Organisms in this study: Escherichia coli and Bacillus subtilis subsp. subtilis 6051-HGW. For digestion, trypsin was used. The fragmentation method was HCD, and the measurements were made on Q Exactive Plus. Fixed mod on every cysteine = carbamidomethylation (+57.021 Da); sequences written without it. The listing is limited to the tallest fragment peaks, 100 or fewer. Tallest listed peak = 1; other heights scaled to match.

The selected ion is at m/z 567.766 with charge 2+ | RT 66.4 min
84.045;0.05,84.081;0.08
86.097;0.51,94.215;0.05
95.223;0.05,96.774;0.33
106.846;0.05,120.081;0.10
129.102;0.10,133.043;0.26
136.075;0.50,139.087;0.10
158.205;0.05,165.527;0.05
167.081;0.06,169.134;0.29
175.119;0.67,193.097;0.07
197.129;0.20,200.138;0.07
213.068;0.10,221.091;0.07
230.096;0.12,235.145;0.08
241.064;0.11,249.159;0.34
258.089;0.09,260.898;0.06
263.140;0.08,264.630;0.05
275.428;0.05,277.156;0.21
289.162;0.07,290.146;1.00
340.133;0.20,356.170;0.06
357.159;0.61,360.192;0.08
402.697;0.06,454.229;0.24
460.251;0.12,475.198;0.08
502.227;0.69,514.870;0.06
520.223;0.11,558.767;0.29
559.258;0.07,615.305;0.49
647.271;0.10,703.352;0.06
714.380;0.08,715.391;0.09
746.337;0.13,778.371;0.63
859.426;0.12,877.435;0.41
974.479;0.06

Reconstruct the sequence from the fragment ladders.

The neutral mass of the precursor (m/z 567.766, 2+) is 1133.517 Da.

y ions read from the C-terminal end; the starting point is water plus a proton (19.018):
y1 175.119: +156.101 = R
y2 290.146: +115.027 = D
y4 502.227: +212.081 = a gap that could be D + P
y5 615.305: +113.078 = L/I
y6 778.371: +163.066 = Y
y7 877.435: +99.064 = V
y8 974.479: +97.044 = P
From the end of the y ladder to the whole peptide (MH+): 160.05 = C(+57.02)

The b series goes from the N-terminus, and its starting value is a proton (1.007):
b2 258.089: +257.082 = a gap that could be C(+57.02) + P, or E + Q
b3 357.159: +99.070 = V
b4 520.223: +163.064 = Y

Reading, N- to C-terminus: CPVYL<gap 212.081>DR (unresolved stretches are given as masses). Read L as L or I.

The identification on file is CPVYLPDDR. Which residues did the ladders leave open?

- PD: calculated 212.080, observed 212.081
The whole peptide comes to 1133.518 Da, against 1133.517 measured.

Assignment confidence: high
Peak annotations:
86.097: imm. L/I
133.043: a1
136.075: imm. Y
169.134: int. PV-28
175.119: y1
197.129: int. PV
230.096: a2
235.145: int. VY-28
249.159: int. YL-28
258.089: b2
263.140: int. VY
277.156: int. YL
290.146: y2
357.159: b3
360.192: int. PVY
502.227: y4
520.223: b4
558.767: precursor-18^2
559.258: precursor-17^2
615.305: y5
778.371: y6
859.426: y7-18
877.435: y7
974.479: y8